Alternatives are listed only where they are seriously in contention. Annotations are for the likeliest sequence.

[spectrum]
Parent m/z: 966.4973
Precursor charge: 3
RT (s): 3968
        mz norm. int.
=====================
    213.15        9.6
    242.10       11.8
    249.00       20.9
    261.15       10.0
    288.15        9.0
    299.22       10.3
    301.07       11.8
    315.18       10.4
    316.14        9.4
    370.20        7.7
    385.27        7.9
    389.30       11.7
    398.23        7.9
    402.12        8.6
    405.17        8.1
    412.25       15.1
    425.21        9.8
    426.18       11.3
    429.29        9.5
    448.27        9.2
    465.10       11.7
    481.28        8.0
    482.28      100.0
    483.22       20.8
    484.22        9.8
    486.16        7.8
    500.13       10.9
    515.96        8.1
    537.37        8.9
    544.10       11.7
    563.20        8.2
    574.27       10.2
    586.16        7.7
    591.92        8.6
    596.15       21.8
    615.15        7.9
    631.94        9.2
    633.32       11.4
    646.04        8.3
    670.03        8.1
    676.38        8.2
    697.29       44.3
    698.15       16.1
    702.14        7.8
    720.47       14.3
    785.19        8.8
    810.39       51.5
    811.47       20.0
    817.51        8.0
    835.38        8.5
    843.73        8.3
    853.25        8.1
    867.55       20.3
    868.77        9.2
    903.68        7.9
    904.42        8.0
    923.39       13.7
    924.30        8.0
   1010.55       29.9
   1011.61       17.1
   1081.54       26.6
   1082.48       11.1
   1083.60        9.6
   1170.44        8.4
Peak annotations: a2 249.00 | y2 288.15 | y3 385.27 | b3 405.17 | y4 482.28 | y4 iso1 483.22 | y5 596.15 | y11^2 615.15 | y6 697.29 | y6 iso1 698.15 | b6-H2O 702.14 | y7 810.39 | y7 iso1 811.47 | b15^2 835.38 | y8 923.39 | y8 iso1 924.30 | y9 1010.55 | y9 iso1 1011.61 | y10 1081.54 | y10 iso1 1082.48
Peptide call: IYQSDLFSNVDSAQTFASILTNPPIR, secure, 99%
Molecular formula: C130H201N33O42
Calculated monoisotopic mass: 2896.4607 Da
Error: +3.2 ppm
Backbone bonds with an ion: 11 of 25
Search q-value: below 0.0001
Protein match: Uncharacterized protein YbxB (ybxB, P37872)
Observed mass: 2896.470 Da
Residues whose order the peaks leave open: I1-Q3, S4-T15, I25-R26

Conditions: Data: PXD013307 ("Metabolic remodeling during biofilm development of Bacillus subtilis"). This sample is of Bacillus subtilis subsp. subtilis NCIB 3610 = ATCC 6051 = DSM 10 origin. Conditions of this sample: strain: NCIB 3610; material: pellicle biofilm cells; time: 28 h. Enzyme used for proteolysis: trypsin. Fragmentation method: HCD. MS2 resolution: low (0.5 m/z tolerance).